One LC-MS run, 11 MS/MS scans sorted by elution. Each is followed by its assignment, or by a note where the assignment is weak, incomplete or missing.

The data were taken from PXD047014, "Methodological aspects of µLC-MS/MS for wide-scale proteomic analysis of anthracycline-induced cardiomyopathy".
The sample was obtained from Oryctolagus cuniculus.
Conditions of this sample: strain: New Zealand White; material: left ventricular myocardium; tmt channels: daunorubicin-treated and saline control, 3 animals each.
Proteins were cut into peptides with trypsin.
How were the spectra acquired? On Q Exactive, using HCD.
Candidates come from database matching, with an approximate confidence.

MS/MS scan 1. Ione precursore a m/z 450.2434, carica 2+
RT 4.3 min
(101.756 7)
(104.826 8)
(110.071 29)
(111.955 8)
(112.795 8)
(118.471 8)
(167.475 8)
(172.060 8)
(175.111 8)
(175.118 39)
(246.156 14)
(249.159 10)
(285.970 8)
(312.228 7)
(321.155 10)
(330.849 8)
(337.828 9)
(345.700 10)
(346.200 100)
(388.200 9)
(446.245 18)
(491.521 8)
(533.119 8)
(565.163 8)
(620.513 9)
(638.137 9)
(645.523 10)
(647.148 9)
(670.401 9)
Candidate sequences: not identified
Measured neutral mass: 898.472 Da

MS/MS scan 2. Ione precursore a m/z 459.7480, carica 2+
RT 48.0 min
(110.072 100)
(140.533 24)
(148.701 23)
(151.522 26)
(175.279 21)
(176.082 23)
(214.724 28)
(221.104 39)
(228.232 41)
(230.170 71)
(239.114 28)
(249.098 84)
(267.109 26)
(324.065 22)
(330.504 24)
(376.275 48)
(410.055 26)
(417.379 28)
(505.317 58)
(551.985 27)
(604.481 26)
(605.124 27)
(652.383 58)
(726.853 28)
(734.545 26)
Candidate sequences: unassigned
Measured neutral mass: 917.481 Da

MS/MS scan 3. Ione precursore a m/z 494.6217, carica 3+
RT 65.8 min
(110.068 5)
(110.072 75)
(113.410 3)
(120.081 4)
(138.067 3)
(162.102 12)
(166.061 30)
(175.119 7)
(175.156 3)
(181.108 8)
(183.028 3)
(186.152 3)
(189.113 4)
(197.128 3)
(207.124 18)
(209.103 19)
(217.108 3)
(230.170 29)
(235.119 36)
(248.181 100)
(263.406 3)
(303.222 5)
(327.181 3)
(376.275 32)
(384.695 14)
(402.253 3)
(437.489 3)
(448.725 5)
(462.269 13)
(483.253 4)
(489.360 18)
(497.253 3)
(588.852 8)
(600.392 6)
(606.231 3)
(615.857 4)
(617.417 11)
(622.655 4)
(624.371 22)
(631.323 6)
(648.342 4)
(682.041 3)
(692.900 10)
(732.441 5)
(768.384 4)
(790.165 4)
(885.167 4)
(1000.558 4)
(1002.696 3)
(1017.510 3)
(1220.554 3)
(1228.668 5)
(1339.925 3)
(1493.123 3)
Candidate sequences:
  [+229.1629]-HEASNPQLK[+229.1629], probability 60%
  [+229.1629]-PHATNDQLK[+229.1629], probability 15%
More than one peptide fits the precursor and some of the fragments.
Measured neutral mass: 1480.843 Da
Peak annotations, assuming the first:
(110.068 5) (?)
(110.072 75) (Imm-H)
(113.410 3) (?)
(120.081 4) (?)
(138.067 3) (?)
(162.102 12) (?)
(166.061 30) (?)
(175.119 7) (?)
(175.156 3) (?)
(181.108 8) (?)
(183.028 3) (?)
(186.152 3) (?)
(189.113 4) (?)
(197.128 3) (?)
(207.124 18) (?)
(209.103 19) (?)
(217.108 3) (?)
(230.170 29) (cleaved tag)
(235.119 36) (?)
(248.181 100) (?)
(263.406 3) (?)
(303.222 5) (?)
(327.181 3) (?)
(376.275 32) (y1)
(384.695 14) (b5^2)
(402.253 3) (?)
(437.489 3) (?)
(448.725 5) (?)
(462.269 13) (?)
(483.253 4) (?)
(489.360 18) (y2)
(497.253 3) (b7^2)
(588.852 8) (?)
(600.392 6) (y3-NH3)
(606.231 3) (?)
(615.857 4) (?)
(617.417 11) (y3)
(622.655 4) (?)
(624.371 22) (?)
(631.323 6) (?)
(648.342 4) (?)
(682.041 3) (?)
(692.900 10) (?)
(732.441 5) (?)
(768.384 4) (b5)
(790.165 4) (?)
(885.167 4) (?)
(1000.558 4) (?)
(1002.696 3) (?)
(1017.510 3) (?)
(1220.554 3) (?)
(1228.668 5) (?)
(1339.925 3) (?)
(1493.123 3) (?)

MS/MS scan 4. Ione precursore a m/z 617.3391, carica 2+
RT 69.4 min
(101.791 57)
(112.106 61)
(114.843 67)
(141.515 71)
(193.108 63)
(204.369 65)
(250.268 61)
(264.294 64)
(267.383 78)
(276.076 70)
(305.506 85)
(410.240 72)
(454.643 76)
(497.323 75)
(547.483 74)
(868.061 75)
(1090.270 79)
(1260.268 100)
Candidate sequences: no confident match
Measured neutral mass: 1232.664 Da

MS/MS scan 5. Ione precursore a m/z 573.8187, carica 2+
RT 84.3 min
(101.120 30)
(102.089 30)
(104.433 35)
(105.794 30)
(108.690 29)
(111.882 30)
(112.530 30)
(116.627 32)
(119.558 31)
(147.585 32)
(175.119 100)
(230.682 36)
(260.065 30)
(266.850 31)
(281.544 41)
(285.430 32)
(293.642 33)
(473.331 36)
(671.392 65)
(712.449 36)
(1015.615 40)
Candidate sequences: no reliable match
Measured neutral mass: 1145.623 Da

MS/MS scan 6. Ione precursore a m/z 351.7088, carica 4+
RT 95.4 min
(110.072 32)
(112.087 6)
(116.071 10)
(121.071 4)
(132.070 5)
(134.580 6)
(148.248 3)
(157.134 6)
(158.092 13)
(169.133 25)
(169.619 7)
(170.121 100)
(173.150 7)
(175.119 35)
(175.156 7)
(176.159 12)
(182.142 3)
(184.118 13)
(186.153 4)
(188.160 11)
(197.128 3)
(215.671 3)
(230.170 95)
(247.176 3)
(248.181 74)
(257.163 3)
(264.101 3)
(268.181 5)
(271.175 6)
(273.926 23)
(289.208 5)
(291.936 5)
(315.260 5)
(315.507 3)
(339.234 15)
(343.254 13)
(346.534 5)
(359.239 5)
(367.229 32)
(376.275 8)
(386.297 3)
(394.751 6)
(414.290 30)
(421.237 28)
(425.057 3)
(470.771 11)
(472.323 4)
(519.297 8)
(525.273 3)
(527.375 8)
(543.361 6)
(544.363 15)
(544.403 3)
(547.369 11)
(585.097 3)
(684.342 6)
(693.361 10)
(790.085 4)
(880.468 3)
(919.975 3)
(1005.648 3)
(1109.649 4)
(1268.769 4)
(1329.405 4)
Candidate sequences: no confident match
Measured neutral mass: 1402.806 Da

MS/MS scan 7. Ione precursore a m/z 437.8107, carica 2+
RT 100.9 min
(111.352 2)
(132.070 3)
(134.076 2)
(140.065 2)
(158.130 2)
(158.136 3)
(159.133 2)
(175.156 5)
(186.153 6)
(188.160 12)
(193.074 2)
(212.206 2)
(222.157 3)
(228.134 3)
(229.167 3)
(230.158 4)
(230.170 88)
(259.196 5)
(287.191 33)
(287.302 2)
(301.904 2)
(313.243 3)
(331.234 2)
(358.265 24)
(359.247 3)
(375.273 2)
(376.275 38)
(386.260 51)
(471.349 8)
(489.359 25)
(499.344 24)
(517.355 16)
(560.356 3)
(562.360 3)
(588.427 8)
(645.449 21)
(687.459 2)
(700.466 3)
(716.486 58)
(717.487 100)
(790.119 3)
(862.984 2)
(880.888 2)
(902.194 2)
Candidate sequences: unassigned
Measured neutral mass: 873.607 Da

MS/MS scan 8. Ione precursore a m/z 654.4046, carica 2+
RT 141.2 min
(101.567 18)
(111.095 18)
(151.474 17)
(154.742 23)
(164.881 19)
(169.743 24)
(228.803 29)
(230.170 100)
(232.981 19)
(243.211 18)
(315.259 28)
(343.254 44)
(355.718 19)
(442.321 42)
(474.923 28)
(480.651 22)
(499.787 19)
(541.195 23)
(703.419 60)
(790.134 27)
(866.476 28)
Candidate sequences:
  [+229.1629]-IVYPTEK[+229.1629], probability 60%
Measured neutral mass: 1306.795 Da
Peak annotations:
(101.567 18) (?)
(111.095 18) (?)
(151.474 17) (?)
(154.742 23) (?)
(164.881 19) (?)
(169.743 24) (?)
(228.803 29) (?)
(230.170 100) (cleaved tag)
(232.981 19) (?)
(243.211 18) (?)
(315.259 28) (a1)
(343.254 44) (b1)
(355.718 19) (?)
(442.321 42) (b2)
(474.923 28) (?)
(480.651 22) (?)
(499.787 19) (?)
(541.195 23) (?)
(703.419 60) (y4)
(790.134 27) (?)
(866.476 28) (y5)

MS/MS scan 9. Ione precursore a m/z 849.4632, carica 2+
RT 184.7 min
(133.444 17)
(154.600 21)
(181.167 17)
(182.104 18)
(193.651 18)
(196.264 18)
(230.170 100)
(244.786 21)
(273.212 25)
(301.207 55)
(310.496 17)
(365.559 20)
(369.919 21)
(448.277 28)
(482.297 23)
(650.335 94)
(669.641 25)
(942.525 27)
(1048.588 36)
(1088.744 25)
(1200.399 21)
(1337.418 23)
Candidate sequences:
  [+229.1629]-AFSDPFVEAEK[+229.1629], probability 65%
Measured neutral mass: 1696.912 Da
Peak annotations:
(133.444 17) (?)
(154.600 21) (?)
(181.167 17) (?)
(182.104 18) (?)
(193.651 18) (?)
(196.264 18) (?)
(230.170 100) (cleaved tag)
(244.786 21) (?)
(273.212 25) (a1)
(301.207 55) (b1)
(310.496 17) (?)
(365.559 20) (?)
(369.919 21) (?)
(448.277 28) (b2)
(482.297 23) (?)
(650.335 94) (b4)
(669.641 25) (?)
(942.525 27) (?)
(1048.588 36) (y7)
(1088.744 25) (?)
(1200.399 21) (?)
(1337.418 23) (?)

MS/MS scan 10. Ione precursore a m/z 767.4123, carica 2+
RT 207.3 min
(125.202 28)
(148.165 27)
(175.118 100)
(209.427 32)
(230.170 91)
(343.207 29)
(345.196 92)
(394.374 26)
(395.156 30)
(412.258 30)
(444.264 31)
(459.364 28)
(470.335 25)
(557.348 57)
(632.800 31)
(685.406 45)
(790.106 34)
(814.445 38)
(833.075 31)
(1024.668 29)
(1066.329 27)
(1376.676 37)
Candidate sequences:
  [+229.1629]-DVIQEATEMLR, probability 95%
Monoisotopic mass: 1532.8071 Da | Precursor mass error: +1.9 ppm | Share of listed intensity explained: 50% | Cleavages seen: 6 of 10 | From protein: Multifunctional fusion protein (ALDH4A1, G1T970) | Measured neutral mass: 1532.810 Da
Peak annotations:
(125.202 28) (?)
(148.165 27) (?)
(175.118 100) (y1)
(209.427 32) (?)
(230.170 91) (cleaved tag)
(343.207 29) (?)
(345.196 92) (b1)
(394.374 26) (?)
(395.156 30) (?)
(412.258 30) (?)
(444.264 31) (b2)
(459.364 28) (?)
(470.335 25) (?)
(557.348 57) (b3)
(632.800 31) (?)
(685.406 45) (b4)
(790.106 34) (?)
(814.445 38) (b5)
(833.075 31) (?)
(1024.668 29) (?)
(1066.329 27) (?)
(1376.676 37) (?)

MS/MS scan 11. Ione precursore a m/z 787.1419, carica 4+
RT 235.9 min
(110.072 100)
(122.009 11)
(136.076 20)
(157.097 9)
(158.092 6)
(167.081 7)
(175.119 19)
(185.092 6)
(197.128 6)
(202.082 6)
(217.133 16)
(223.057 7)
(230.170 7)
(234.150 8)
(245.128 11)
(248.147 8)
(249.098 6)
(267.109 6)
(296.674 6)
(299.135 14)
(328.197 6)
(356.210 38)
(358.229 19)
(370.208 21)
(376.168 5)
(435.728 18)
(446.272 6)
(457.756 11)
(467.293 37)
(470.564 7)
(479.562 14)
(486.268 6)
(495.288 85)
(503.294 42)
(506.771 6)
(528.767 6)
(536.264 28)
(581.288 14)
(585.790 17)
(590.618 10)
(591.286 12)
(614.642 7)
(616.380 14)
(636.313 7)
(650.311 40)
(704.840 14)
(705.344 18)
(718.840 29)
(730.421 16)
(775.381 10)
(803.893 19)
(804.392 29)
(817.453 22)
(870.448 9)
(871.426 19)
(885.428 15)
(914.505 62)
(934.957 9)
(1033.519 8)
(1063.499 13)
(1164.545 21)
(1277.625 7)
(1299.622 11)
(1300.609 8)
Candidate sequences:
  [+229.1629]-AGHPFMWNEHLGYVLTC[+45.9877]PSNLGTGLR, probability 99%
Monoisotopic mass: 3144.5299 Da | Precursor mass error: +2.7 ppm | Share of listed intensity explained: 83% | Cleavages seen: 22 of 25 | From protein: Creatine kinase M-type (CKM, P00563) | Measured neutral mass: 3144.538 Da
Peak annotations:
(110.072 100) (Imm-H)
(122.009 11) (?)
(136.076 20) (Imm-Y)
(157.097 9) (internal-PS-CO)
(158.092 6) (y1-NH3)
(167.081 7) (internal-PS-H2O)
(175.119 19) (y1)
(185.092 6) (internal-PS)
(197.128 6) (?)
(202.082 6) (internal-SN)
(217.133 16) (internal-PF-CO)
(223.057 7) (?)
(230.170 7) (cleaved tag)
(234.150 8) (?)
(245.128 11) (internal-PF)
(248.147 8) (b3^2)
(249.098 6) (internal-EH-H2O)
(267.109 6) (internal-EH)
(296.674 6) (b4^2)
(299.135 14) (internal-PSN)
(328.197 6) (y3-NH3)
(356.210 38) (?)
(358.229 19) (b2)
(370.208 21) (b5^2)
(376.168 5) (internal-PFM)
(435.728 18) (b6^2)
(446.272 6) (y4)
(457.756 11) (y9^2)
(467.293 37) (a3)
(470.564 7) (?)
(479.562 14) (b10^3)
(486.268 6) (y5-NH3)
(495.288 85) (b3)
(503.294 42) (y5)
(506.771 6) (?)
(528.767 6) (b7^2)
(536.264 28) (b12^3)
(581.288 14) (?)
(585.790 17) (b8^2)
(590.618 10) (b13^3)
(591.286 12) (?)
(614.642 7) (?)
(616.380 14) (y6)
(636.313 7) (?)
(650.311 40) (b9^2)
(704.840 14) (?)
(705.344 18) (?)
(718.840 29) (b10^2)
(730.421 16) (y7)
(775.381 10) (b11^2)
(803.893 19) (b12^2)
(804.392 29) (b12^2 M+1)
(817.453 22) (y8)
(870.448 9) (b6)
(871.426 19) (?)
(885.428 15) (b13^2)
(914.505 62) (y9)
(934.957 9) (b14^2)
(1033.519 8) (b16-NH3^2)
(1063.499 13) (y10)
(1164.545 21) (y11)
(1277.625 7) (y12)
(1299.622 11) (b9)
(1300.609 8) (?)